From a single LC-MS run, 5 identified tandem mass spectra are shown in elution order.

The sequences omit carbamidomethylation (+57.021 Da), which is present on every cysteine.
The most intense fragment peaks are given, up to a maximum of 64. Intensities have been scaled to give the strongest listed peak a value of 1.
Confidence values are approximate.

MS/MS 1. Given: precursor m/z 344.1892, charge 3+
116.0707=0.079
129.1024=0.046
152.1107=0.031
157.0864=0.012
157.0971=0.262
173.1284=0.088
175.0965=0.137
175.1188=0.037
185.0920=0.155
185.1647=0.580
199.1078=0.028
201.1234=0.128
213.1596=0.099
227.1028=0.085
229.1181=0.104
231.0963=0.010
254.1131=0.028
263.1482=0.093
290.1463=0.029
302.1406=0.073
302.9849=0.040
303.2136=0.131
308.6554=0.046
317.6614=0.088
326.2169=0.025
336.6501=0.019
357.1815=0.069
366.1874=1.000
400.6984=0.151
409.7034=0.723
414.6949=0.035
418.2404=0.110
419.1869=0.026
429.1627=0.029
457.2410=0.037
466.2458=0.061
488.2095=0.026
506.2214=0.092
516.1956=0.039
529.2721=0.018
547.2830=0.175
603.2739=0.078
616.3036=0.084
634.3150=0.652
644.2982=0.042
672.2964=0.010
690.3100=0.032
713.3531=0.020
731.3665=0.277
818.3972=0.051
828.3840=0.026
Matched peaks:
366.1874 → y(6) 2+
409.7034 → y(7) 2+
634.3150 → y(5)
185.1647 → a(2)
731.3665 → y(6)
157.0971 → int(SP-CO)
547.2830 → y(4)
185.0920 → int(SP)
400.6984 → y(7)-H2O 2+
303.2136 → y(2)
201.1234 → int(IS)
418.2404 → y(3)
213.1596 → b(2)
173.1284 → int(IS-CO)
317.6614 → y(5) 2+
616.3036 → y(5)-H2O
357.1815 → y(6)-H2O 2+
466.2458 → y(8) 2+
818.3972 → y(7)
129.1024 → y(1)-H2O
308.6554 → y(5)-H2O 2+
457.2410 → y(8)-H2O 2+
152.1107 → y(2) 2+
429.1627 → int(PSED)
488.2095 → int(SEDR)
713.3531 → y(6)-H2O
529.2721 → y(4)-H2O
Best match: VISPSEDRK (near certain, 99%)
Monoisotopic mass: 1029.5455 Da; Protein's organism: Homo sapiens

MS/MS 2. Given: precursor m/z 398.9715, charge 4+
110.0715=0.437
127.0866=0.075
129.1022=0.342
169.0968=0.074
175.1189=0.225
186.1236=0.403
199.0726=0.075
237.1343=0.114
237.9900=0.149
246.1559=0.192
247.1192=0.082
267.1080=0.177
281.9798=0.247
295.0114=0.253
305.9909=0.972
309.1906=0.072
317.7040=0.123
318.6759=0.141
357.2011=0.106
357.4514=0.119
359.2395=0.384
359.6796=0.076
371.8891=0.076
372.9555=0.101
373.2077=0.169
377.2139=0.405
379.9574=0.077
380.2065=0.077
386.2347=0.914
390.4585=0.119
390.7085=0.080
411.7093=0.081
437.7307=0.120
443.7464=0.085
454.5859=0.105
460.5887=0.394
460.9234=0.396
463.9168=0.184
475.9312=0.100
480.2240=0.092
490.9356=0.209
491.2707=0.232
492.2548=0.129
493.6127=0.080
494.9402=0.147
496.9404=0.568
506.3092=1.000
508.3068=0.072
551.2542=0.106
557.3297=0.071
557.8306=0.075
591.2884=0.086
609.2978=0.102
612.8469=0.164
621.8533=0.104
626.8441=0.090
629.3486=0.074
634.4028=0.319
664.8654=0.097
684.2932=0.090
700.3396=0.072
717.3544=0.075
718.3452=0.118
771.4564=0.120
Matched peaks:
506.3092 → y(4)
386.2347 → y(6) 2+
110.0715 → immonium H
186.1236 → a(2)
460.9234 → y(11) 3+ 13C
460.5887 → y(11) 3+
359.2395 → y(3)
634.4028 → y(5)
175.1189 → y(1)
246.1559 → y(2)
267.1080 → int(HE)
612.8469 → y(10)-H2O 2+
317.7040 → y(5) 2+
771.4564 → y(6)
237.1343 → int(VH)
621.8533 → y(10) 2+
480.2240 → b(4)
443.7464 → y(7) 2+
411.7093 → b(7) 2+
493.6127 → y(12) 3+
371.8891 → y(9) 3+
557.8306 → y(9) 2+ 13C
309.1906 → y(5)-NH3 2+
557.3297 → y(9) 2+
Best match: NVHEVKDHKFIAR (near certain, 99%)
Monoisotopic mass: 1591.8583 Da; Protein's organism: Homo sapiens

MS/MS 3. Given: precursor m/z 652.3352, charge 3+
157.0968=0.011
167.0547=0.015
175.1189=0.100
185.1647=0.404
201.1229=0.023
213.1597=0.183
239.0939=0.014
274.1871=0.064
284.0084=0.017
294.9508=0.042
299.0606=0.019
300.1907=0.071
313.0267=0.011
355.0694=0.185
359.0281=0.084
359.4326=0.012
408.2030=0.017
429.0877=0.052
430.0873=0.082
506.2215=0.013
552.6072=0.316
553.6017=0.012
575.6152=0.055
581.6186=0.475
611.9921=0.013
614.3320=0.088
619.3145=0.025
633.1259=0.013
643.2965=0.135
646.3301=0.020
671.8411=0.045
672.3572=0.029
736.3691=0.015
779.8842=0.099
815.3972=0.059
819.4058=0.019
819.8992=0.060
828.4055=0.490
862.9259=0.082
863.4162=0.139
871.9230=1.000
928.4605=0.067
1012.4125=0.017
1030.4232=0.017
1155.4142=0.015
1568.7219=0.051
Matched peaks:
871.9230 → y(15) 2+
828.4055 → y(14) 2+
581.6186 → y(15) 3+
185.1647 → a(2)
552.6072 → y(14) 3+
213.1597 → b(2)
863.4162 → y(15)-NH3 2+
175.1189 → y(1)
779.8842 → y(13) 2+
614.3320 → y(10) 2+
862.9259 → y(15)-H2O 2+
300.1907 → b(3)
928.4605 → y(16) 2+
819.8992 → y(14)-NH3 2+
815.3972 → y(7)
671.8411 → y(11) 2+
619.3145 → y(16) 3+
201.1229 → int(IS)
646.3301 → precursor-H2O 3+
819.4058 → y(14)-H2O 2+
408.2030 → y(7) 2+
736.3691 → y(12) 2+
Best match: VISPSEDRKQPSNNLDR (near certain, 99%)
Monoisotopic mass: 1953.9868 Da; Protein's organism: Homo sapiens

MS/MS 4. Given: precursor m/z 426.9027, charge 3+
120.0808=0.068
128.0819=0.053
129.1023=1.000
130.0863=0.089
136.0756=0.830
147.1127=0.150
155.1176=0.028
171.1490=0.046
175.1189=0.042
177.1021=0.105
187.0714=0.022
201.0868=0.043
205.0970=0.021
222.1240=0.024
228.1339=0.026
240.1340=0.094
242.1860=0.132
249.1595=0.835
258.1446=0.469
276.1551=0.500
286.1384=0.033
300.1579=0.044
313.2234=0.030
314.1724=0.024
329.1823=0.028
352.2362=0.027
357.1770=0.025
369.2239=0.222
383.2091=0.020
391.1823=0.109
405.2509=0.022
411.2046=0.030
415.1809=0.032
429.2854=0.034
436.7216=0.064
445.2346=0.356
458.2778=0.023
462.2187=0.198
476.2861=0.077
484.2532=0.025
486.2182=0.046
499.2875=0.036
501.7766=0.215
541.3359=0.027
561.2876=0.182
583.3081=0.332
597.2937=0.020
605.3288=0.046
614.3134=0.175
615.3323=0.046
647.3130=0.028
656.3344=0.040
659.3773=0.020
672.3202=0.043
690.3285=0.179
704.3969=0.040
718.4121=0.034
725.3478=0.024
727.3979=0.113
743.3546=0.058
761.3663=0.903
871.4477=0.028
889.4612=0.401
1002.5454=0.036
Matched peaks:
129.1023 → y(1)-H2O
761.3663 → y(7)
249.1595 → a(2)
136.0756 → immonium Y
276.1551 → y(2)
258.1446 → y(2)-H2O
889.4612 → y(8)
445.2346 → y(8) 2+
583.3081 → y(10) 2+
501.7766 → y(9) 2+
462.2187 → y(4)
561.2876 → y(5)
690.3285 → y(6)
147.1127 → y(1)
242.1860 → int(LK)
391.1823 → y(3)
130.0863 → y(1)-NH3
476.2861 → int(YLKA)
436.7216 → y(8)-NH3 2+
743.3546 → y(7)-H2O
672.3202 → y(6)-H2O
201.0868 → int(AE)
1002.5454 → y(9)
718.4121 → b(6)
286.1384 → int(VAD)
415.1809 → int(EVAD)
313.2234 → int(LKA)
871.4477 → y(8)-H2O
329.1823 → int(KAE)
187.0714 → int(AD)
405.2509 → int(YLK)
Best match: IYLKAEVADEK (near certain, 99%)
Monoisotopic mass: 1277.6867 Da; Protein's organism: Homo sapiens

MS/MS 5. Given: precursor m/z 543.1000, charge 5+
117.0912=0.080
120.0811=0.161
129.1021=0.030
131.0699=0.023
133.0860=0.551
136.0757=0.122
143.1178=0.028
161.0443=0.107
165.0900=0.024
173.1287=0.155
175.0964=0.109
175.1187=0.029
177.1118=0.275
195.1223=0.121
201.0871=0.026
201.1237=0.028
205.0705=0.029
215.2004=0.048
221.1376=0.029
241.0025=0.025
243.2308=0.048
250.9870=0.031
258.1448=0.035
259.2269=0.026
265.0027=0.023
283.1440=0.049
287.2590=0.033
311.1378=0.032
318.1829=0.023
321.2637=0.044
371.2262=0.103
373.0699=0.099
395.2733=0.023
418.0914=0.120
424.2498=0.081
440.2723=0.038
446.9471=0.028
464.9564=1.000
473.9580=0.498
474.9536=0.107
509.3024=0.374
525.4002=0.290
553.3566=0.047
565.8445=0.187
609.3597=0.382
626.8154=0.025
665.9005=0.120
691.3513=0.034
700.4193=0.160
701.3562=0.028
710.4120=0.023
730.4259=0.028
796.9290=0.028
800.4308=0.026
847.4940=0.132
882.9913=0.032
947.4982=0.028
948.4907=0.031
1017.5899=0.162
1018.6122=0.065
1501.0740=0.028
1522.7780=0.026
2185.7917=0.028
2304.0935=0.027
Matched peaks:
609.3597 → y(10) 2+
509.3024 → y(8) 2+
565.8445 → y(9) 2+
1017.5899 → y(8)
120.0811 → immonium F
700.4193 → y(5)
847.4940 → y(6)
136.0757 → immonium Y
665.9005 → y(11) 2+
371.2262 → int(ISIG)
424.2498 → y(6) 2+
553.3566 → y(4)
440.2723 → y(3)
258.1448 → int(SIG)
882.9913 → y(15) 2+
175.1187 → y(1)
730.4259 → y(12) 2+
947.4982 → b(8)
701.3562 → b(6)
800.4308 → b(7)
626.8154 → b(11) 2+
318.1829 → int(AVF)
Best match: FKEPQAVFYAAEISIGLFFLHKR (near certain, 99%)
Monoisotopic mass: 2710.4635 Da; Protein's organism: Homo sapiens

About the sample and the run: This one is from Homo sapiens. The enzyme used for digestion was trypsin. Fragmentation method: HCD.